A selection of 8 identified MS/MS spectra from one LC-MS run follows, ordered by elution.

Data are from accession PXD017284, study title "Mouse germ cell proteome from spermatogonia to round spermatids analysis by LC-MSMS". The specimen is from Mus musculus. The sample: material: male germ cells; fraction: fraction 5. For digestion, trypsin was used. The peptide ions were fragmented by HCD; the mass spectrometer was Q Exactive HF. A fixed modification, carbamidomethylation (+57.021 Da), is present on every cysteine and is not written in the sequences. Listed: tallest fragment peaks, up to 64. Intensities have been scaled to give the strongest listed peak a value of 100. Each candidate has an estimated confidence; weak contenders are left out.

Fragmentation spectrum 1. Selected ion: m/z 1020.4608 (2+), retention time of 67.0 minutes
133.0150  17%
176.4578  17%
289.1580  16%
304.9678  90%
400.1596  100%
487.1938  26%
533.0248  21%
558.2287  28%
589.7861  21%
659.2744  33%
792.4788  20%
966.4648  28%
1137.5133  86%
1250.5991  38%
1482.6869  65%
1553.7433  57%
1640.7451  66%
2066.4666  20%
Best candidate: DFHSATMLGNHMYVFGGR
Match probability: 90%
Chemical formula: C90H130N26O25S2
Theoretical neutral mass: 2038.9142 Da
Source protein: Kelch domain-containing protein 3 (Klhdc3, Q8VEM9)
Fragment annotation:
133.0150  17% unassigned
176.4578  17% unassigned
289.1580  16% y3
304.9678  90% unassigned
400.1596  100% b3
487.1938  26% b4
533.0248  21% unassigned
558.2287  28% b5
589.7861  21% unassigned
659.2744  33% b6
792.4788  20% unassigned
966.4648  28% y8
1137.5133  86% y10
1250.5991  38% y11
1482.6869  65% y13
1553.7433  57% y14
1640.7451  66% y15
2066.4666  20% unassigned

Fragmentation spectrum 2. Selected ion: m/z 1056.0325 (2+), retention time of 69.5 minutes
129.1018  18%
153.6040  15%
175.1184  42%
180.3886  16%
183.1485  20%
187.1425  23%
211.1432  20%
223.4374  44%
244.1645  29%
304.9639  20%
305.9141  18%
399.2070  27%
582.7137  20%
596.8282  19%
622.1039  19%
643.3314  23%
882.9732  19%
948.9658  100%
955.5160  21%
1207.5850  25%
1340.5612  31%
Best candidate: TLPLSGSTFHDQIAMLSHR
Match probability: 90%
Chemical formula: C92H147N27O28S
Theoretical neutral mass: 2110.0630 Da
Source protein: Double-stranded RNA-specific adenosine deaminase (Adar, Q99MU3)
Fragment annotation:
129.1018  18% unassigned
153.6040  15% unassigned
175.1184  42% y1
180.3886  16% unassigned
183.1485  20% internal LP-CO
187.1425  23% a2
211.1432  20% internal LP
223.4374  44% unassigned
244.1645  29% unassigned
304.9639  20% unassigned
305.9141  18% unassigned
399.2070  27% y3
582.7137  20% unassigned
596.8282  19% unassigned
622.1039  19% unassigned
643.3314  23% y5
882.9732  19% unassigned
948.9658  100% y17^2
955.5160  21% y8
1207.5850  25% y10
1340.5612  31% unassigned

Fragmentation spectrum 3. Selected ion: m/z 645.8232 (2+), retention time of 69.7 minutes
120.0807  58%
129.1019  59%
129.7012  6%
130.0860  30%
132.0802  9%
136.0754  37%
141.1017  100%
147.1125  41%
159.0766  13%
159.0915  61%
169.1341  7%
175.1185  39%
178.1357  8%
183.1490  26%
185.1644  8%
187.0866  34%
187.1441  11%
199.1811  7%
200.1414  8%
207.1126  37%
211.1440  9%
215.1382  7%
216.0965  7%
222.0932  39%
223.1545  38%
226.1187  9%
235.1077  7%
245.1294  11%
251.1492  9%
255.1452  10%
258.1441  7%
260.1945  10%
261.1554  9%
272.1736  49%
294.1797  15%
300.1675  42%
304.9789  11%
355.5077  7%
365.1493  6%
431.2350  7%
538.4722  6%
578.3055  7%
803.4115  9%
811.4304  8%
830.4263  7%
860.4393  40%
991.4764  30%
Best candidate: LWMGPQFHFK
Match probability: 99%
Chemical formula: C64H87N15O12S
Theoretical neutral mass: 1289.6379 Da
Source protein: BCAS3 microtubule associated cell migration factor (Bcas3, Q8CCN5)
Fragment annotation:
120.0807  58% imm. F
129.1019  59% y1-H2O
129.7012  6% unassigned
130.0860  30% y1-NH3
132.0802  9% unassigned
136.0754  37% unassigned
141.1017  100% unassigned
147.1125  41% y1
159.0766  13% unassigned
159.0915  61% imm. W
169.1341  7% unassigned
175.1185  39% unassigned
178.1357  8% unassigned
183.1490  26% unassigned
185.1644  8% unassigned
187.0866  34% unassigned
187.1441  11% unassigned
199.1811  7% unassigned
200.1414  8% unassigned
207.1126  37% unassigned
211.1440  9% unassigned
215.1382  7% unassigned
216.0965  7% unassigned
222.0932  39% unassigned
223.1545  38% unassigned
226.1187  9% unassigned
235.1077  7% unassigned
245.1294  11% unassigned
251.1492  9% unassigned
255.1452  10% unassigned
258.1441  7% unassigned
260.1945  10% unassigned
261.1554  9% unassigned
272.1736  49% a2
294.1797  15% y2
300.1675  42% b2
304.9789  11% unassigned
355.5077  7% unassigned
365.1493  6% unassigned
431.2350  7% y3
538.4722  6% unassigned
578.3055  7% y4
803.4115  9% y6
811.4304  8% unassigned
830.4263  7% unassigned
860.4393  40% y7
991.4764  30% y8

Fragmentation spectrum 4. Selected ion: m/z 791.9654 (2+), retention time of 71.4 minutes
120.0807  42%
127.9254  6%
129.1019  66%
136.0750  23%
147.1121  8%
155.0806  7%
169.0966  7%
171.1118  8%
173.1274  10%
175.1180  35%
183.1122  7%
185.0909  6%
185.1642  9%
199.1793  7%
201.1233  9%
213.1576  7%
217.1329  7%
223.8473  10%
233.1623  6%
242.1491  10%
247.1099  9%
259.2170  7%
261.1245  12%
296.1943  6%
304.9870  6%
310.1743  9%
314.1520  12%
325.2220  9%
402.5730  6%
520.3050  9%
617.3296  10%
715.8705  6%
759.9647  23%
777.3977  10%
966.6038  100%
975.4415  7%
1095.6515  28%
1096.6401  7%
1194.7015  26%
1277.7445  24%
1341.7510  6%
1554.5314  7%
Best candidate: KLM(+15.99)VEPLQNILIR
Match probability: 90%
Chemical formula: C71H127N19O19S
Theoretical neutral mass: 1581.9276 Da
Source protein: Cullin-2 (Cul2, Q9D4H8)
Fragment annotation:
120.0807  42% unassigned
127.9254  6% unassigned
129.1019  66% unassigned
136.0750  23% unassigned
147.1121  8% unassigned
155.0806  7% unassigned
169.0966  7% unassigned
171.1118  8% unassigned
173.1274  10% unassigned
175.1180  35% y1
183.1122  7% unassigned
185.0909  6% unassigned
185.1642  9% unassigned
199.1793  7% unassigned
201.1233  9% unassigned
213.1576  7% unassigned
217.1329  7% unassigned
223.8473  10% unassigned
233.1623  6% unassigned
242.1491  10% unassigned
247.1099  9% unassigned
259.2170  7% unassigned
261.1245  12% unassigned
296.1943  6% unassigned
304.9870  6% unassigned
310.1743  9% unassigned
314.1520  12% unassigned
325.2220  9% b3-CH4SO
402.5730  6% unassigned
520.3050  9% unassigned
617.3296  10% b5
715.8705  6% unassigned
759.9647  23% precursor-CH4SO^2
777.3977  10% unassigned
966.6038  100% y8
975.4415  7% unassigned
1095.6515  28% y9
1096.6401  7% unassigned
1194.7015  26% unassigned
1277.7445  24% y11-CH4SO
1341.7510  6% y11
1554.5314  7% unassigned

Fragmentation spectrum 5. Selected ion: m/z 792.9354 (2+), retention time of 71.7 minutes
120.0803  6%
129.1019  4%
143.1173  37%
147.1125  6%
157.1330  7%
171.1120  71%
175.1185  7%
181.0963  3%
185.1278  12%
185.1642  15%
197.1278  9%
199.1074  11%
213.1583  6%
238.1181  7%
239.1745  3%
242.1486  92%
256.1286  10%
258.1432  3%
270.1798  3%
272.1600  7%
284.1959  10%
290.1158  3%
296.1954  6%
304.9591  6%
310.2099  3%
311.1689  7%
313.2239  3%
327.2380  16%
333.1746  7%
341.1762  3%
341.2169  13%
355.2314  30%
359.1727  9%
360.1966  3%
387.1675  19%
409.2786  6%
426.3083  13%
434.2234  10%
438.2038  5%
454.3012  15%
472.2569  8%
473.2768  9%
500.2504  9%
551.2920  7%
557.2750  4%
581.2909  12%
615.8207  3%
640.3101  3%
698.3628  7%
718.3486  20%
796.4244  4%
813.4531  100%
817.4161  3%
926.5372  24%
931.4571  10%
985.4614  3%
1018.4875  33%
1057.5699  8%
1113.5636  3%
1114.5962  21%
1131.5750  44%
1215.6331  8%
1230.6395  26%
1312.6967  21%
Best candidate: GLALVLSNVHFTGEK
Match probability: 99%
Chemical formula: C72H117N19O21
Theoretical neutral mass: 1583.8671 Da
Source protein: Caspase-2 (Casp2, P29594)
Fragment annotation:
120.0803  6% imm. F
129.1019  4% y1-H2O
143.1173  37% a2
147.1125  6% y1
157.1330  7% internal LA-CO
171.1120  71% b2
175.1185  7% unassigned
181.0963  3% unassigned
185.1278  12% internal LA
185.1642  15% internal LV-CO
197.1278  9% unassigned
199.1074  11% unassigned
213.1583  6% internal LV
238.1181  7% unassigned
239.1745  3% unassigned
242.1486  92% b3
256.1286  10% unassigned
258.1432  3% y2-H2O
270.1798  3% unassigned
272.1600  7% unassigned
284.1959  10% internal ALV
290.1158  3% unassigned
296.1954  6% unassigned
304.9591  6% unassigned
310.2099  3% unassigned
311.1689  7% unassigned
313.2239  3% unassigned
327.2380  16% a4
333.1746  7% y3
341.1762  3% unassigned
341.2169  13% unassigned
355.2314  30% b4
359.1727  9% unassigned
360.1966  3% unassigned
387.1675  19% unassigned
409.2786  6% unassigned
426.3083  13% a5
434.2234  10% y4
438.2038  5% internal SNVH
454.3012  15% b5
472.2569  8% unassigned
473.2768  9% unassigned
500.2504  9% unassigned
551.2920  7% unassigned
557.2750  4% unassigned
581.2909  12% y5
615.8207  3% y11^2
640.3101  3% unassigned
698.3628  7% unassigned
718.3486  20% y6
796.4244  4% unassigned
813.4531  100% unassigned
817.4161  3% y7
926.5372  24% unassigned
931.4571  10% y8
985.4614  3% unassigned
1018.4875  33% y9
1057.5699  8% unassigned
1113.5636  3% y10-H2O
1114.5962  21% unassigned
1131.5750  44% y10
1215.6331  8% unassigned
1230.6395  26% y11
1312.6967  21% unassigned

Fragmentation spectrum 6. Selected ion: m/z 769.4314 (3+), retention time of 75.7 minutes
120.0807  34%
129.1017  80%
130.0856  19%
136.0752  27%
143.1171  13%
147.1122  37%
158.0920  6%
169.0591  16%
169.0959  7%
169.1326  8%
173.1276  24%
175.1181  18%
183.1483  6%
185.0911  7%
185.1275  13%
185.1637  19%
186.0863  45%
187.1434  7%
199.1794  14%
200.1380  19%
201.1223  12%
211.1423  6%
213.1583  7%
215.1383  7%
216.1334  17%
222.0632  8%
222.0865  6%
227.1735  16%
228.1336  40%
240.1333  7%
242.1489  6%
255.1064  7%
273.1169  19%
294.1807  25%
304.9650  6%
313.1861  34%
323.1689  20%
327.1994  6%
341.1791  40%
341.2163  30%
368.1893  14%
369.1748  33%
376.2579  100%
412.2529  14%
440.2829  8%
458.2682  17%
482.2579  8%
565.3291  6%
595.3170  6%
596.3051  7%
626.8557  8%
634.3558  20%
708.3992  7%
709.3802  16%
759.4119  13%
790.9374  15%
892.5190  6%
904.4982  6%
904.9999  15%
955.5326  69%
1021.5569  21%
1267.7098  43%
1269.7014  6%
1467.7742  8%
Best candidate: QGSLLNLLAEPSKPVGHASIFK
Match probability: 99%
Chemical formula: C105H172N28O30
Theoretical neutral mass: 2305.2794 Da
Source protein: SWI/SNF-related matrix-associated actin-dependent regulator of chromatin subfamily A-like protein 1 (Smarcal1, Q8BJL0)
Fragment annotation:
120.0807  34% imm. F
129.1017  80% y1-H2O
130.0856  19% y1-NH3
136.0752  27% unassigned
143.1171  13% unassigned
147.1122  37% y1
158.0920  6% a2
169.0591  16% b2-NH3
169.0959  7% unassigned
169.1326  8% unassigned
173.1276  24% internal SL-CO
175.1181  18% unassigned
183.1483  6% unassigned
185.0911  7% internal PS
185.1275  13% internal LA
185.1637  19% unassigned
186.0863  45% b2
187.1434  7% unassigned
199.1794  14% internal LL-CO
200.1380  19% internal LN-CO
201.1223  12% internal SL
211.1423  6% unassigned
213.1583  7% unassigned
215.1383  7% unassigned
216.1334  17% internal SK
222.0632  8% unassigned
222.0865  6% unassigned
227.1735  16% internal LL
228.1336  40% internal LN
240.1333  7% unassigned
242.1489  6% unassigned
255.1064  7% b3-H2O
273.1169  19% b3
294.1807  25% y2
304.9650  6% unassigned
313.1861  34% internal PSK
323.1689  20% unassigned
327.1994  6% unassigned
341.1791  40% unassigned
341.2163  30% internal LLN
368.1893  14% b4-H2O
369.1748  33% b4-NH3
376.2579  100% unassigned
412.2529  14% internal NLLA
440.2829  8% unassigned
458.2682  17% unassigned
482.2579  8% b5-NH3
565.3291  6% y5
595.3170  6% b6-H2O
596.3051  7% b6-NH3
626.8557  8% unassigned
634.3558  20% y12^2
708.3992  7% b7-H2O
709.3802  16% b7-NH3
759.4119  13% y7
790.9374  15% y15^2
892.5190  6% b9-H2O
904.4982  6% y17^2
904.9999  15% unassigned
955.5326  69% y9
1021.5569  21% b10-H2O
1267.7098  43% y12
1269.7014  6% unassigned
1467.7742  8% y14

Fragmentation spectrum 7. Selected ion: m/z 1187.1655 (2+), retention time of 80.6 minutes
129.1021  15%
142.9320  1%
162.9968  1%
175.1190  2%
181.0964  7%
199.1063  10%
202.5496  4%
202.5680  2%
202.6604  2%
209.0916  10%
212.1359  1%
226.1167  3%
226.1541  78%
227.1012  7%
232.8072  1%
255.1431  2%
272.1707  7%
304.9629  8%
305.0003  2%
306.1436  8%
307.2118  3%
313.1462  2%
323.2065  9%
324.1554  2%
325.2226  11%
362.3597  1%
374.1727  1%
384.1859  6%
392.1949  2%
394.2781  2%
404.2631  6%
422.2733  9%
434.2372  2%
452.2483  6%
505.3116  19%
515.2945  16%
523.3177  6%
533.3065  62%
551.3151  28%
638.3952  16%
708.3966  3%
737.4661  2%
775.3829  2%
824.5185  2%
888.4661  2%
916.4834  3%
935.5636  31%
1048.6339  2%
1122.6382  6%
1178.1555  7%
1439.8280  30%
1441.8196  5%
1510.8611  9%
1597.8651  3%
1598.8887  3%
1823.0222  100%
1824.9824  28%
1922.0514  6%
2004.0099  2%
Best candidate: EPPKVPQSAPFFIPTVPGLVPR
Match probability: 99%
Chemical formula: C114H177N27O28
Theoretical neutral mass: 2372.3256 Da
Source protein: WD repeat domain 36 (Wdr36, Q3TAQ9)
Fragment annotation:
129.1021  15% unassigned
142.9320  1% unassigned
162.9968  1% unassigned
175.1190  2% y1
181.0964  7% unassigned
199.1063  10% a2
202.5496  4% unassigned
202.5680  2% unassigned
202.6604  2% unassigned
209.0916  10% b2-H2O
212.1359  1% unassigned
226.1167  3% internal PQ
226.1541  78% internal PK
227.1012  7% b2
232.8072  1% unassigned
255.1431  2% y2-NH3
272.1707  7% y2
304.9629  8% unassigned
305.0003  2% unassigned
306.1436  8% b3-H2O
307.2118  3% unassigned
313.1462  2% internal PQS
323.2065  9% internal PPK
324.1554  2% b3
325.2226  11% internal PKV
362.3597  1% unassigned
374.1727  1% unassigned
384.1859  6% internal PQSA
392.1949  2% internal PFF
394.2781  2% unassigned
404.2631  6% unassigned
422.2733  9% internal PPKV
434.2372  2% b4-H2O
452.2483  6% b4
505.3116  19% unassigned
515.2945  16% unassigned
523.3177  6% a5
533.3065  62% b5-H2O
551.3151  28% b5
638.3952  16% y6
708.3966  3% unassigned
737.4661  2% y7
775.3829  2% unassigned
824.5185  2% unassigned
888.4661  2% unassigned
916.4834  3% b9-H2O
935.5636  31% y9
1048.6339  2% y10
1122.6382  6% y21^2
1178.1555  7% precursor-H2O^2
1439.8280  30% y13
1441.8196  5% unassigned
1510.8611  9% y14
1597.8651  3% unassigned
1598.8887  3% unassigned
1823.0222  100% y17
1824.9824  28% unassigned
1922.0514  6% y18
2004.0099  2% unassigned

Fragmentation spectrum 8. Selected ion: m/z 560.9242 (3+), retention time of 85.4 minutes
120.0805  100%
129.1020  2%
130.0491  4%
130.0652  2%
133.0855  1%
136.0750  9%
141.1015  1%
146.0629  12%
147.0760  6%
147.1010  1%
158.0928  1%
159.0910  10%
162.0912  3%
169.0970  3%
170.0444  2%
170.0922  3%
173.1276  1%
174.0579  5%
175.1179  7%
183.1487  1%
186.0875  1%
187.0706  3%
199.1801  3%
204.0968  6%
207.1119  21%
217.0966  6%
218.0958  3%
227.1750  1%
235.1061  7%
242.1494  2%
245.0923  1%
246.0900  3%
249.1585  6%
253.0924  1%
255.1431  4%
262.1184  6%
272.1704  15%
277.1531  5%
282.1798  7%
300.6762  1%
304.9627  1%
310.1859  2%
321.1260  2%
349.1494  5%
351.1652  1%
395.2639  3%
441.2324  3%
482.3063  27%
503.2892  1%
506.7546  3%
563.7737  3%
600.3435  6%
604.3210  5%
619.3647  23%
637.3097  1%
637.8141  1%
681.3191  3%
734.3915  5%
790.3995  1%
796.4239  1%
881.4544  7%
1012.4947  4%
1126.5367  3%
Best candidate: (+42.01)-MFSFNMFDHPIPR
Match probability: 99%
Chemical formula: C78H109N19O19S2
Theoretical neutral mass: 1679.7589 Da
Source protein: Ubiquitin recognition factor in ER-associated degradation protein 1 (Ufd1, P70362)
Fragment annotation:
120.0805  100% imm. F
129.1020  2% unassigned
130.0491  4% unassigned
130.0652  2% unassigned
133.0855  1% unassigned
136.0750  9% unassigned
141.1015  1% unassigned
146.0629  12% a1
147.0760  6% unassigned
147.1010  1% unassigned
158.0928  1% y1-NH3
159.0910  10% unassigned
162.0912  3% unassigned
169.0970  3% unassigned
170.0444  2% unassigned
170.0922  3% unassigned
173.1276  1% unassigned
174.0579  5% b1
175.1179  7% y1
183.1487  1% unassigned
186.0875  1% unassigned
187.0706  3% unassigned
199.1801  3% unassigned
204.0968  6% unassigned
207.1119  21% internal FS-CO
217.0966  6% internal FS-H2O
218.0958  3% internal NM-CO
227.1750  1% unassigned
235.1061  7% internal FS
242.1494  2% unassigned
245.0923  1% unassigned
246.0900  3% internal NM
249.1585  6% unassigned
253.0924  1% internal DH
255.1431  4% y2-NH3
262.1184  6% internal FN
272.1704  15% y2
277.1531  5% unassigned
282.1798  7% unassigned
300.6762  1% unassigned
304.9627  1% unassigned
310.1859  2% y5^2
321.1260  2% b2
349.1494  5% internal SFN
351.1652  1% unassigned
395.2639  3% unassigned
441.2324  3% y7^2
482.3063  27% y4
503.2892  1% unassigned
506.7546  3% y8^2
563.7737  3% y9^2
600.3435  6% unassigned
604.3210  5% unassigned
619.3647  23% y5
637.3097  1% y10^2
637.8141  1% y10^2 isotope
681.3191  3% unassigned
734.3915  5% y6
790.3995  1% unassigned
796.4239  1% unassigned
881.4544  7% y7
1012.4947  4% y8
1126.5367  3% y9